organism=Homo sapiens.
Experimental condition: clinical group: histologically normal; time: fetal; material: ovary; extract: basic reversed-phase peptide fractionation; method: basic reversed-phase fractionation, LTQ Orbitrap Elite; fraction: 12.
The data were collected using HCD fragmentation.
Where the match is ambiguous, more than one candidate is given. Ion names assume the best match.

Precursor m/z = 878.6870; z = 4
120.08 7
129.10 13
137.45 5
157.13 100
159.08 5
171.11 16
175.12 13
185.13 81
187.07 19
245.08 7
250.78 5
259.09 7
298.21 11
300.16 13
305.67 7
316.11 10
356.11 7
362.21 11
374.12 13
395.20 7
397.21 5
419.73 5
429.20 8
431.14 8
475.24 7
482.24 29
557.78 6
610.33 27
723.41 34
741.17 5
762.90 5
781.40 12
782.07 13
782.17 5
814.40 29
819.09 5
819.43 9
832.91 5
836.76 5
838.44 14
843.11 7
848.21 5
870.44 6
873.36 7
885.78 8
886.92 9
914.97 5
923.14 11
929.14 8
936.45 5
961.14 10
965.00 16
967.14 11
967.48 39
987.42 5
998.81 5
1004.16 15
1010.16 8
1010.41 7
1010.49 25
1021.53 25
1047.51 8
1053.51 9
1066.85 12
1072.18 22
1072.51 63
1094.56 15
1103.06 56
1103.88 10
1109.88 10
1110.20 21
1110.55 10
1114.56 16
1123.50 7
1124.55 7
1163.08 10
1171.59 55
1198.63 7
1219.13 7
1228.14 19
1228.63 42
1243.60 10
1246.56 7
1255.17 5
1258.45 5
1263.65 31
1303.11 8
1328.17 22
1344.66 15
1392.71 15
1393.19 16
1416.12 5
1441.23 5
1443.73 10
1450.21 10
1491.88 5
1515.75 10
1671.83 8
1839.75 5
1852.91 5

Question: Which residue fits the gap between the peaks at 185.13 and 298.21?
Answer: Gap 113.08: leucine or isoleucine (L/I), residue mass 113.08.

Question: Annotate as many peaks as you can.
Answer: 120.08 Imm-F | 157.13 a2 | 159.08 internal-GE-28 | 171.11 internal-LG | 175.12 y1 | 185.13 b2 | 187.07 internal-GE | 245.08 internal-ED | 259.09 internal-EE | 298.21 b3 | 300.16 internal-LGE | 305.67 y5^2 | 316.11 internal-GEE | 356.11 internal-EED-18 | 362.21 y6^2 | 374.12 internal-EED | 395.20 y3 | 419.73 y7^2 | 429.20 internal-LGEE | 431.14 internal-GEED | 475.24 y8-18^2 | 482.24 y4 | 557.78 y9^2 | 610.33 y5 | 723.41 y6 | 781.40 y19^3 | 819.09 y20^3 | 819.43 y20^3+i | 838.44 y7 | 885.78 y22^3 | 965.00 y16^2 | 967.14 y24^3 | 967.48 y8 | 1010.16 y25^3 | 1010.49 y25^3+i | 1021.53 y17^2 | 1072.18 y27^3 | 1072.51 y27^3+i | 1094.56 y18-17^2 | 1103.06 y18^2 | 1109.88 y28^3 | 1114.56 y9 | 1163.08 y19-17^2 | 1171.59 y19^2 | 1219.13 y20-18^2 | 1228.14 y20^2 | 1228.63 y20^2+i | 1243.60 y10 | 1263.65 y21^2 | 1328.17 y22^2 | 1344.66 y11 | 1392.71 y23^2 | 1441.23 y24-18^2 | 1443.73 y12 | 1450.21 y24^2 | 1515.75 b26^2 | 1671.83 y14

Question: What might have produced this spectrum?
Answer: ALLGEEDEEALHYLTRVEVTEFEDIKSGYR [secure, 99%]

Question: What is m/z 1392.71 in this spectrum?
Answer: The ion y23^2 accounts for m/z 1392.71: the last 23 residues (EEALHYLTRVEVTEFEDIKSGYR), charge 2+.

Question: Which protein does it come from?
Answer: Protein SET (SET, Q01105), residues 107 to 136.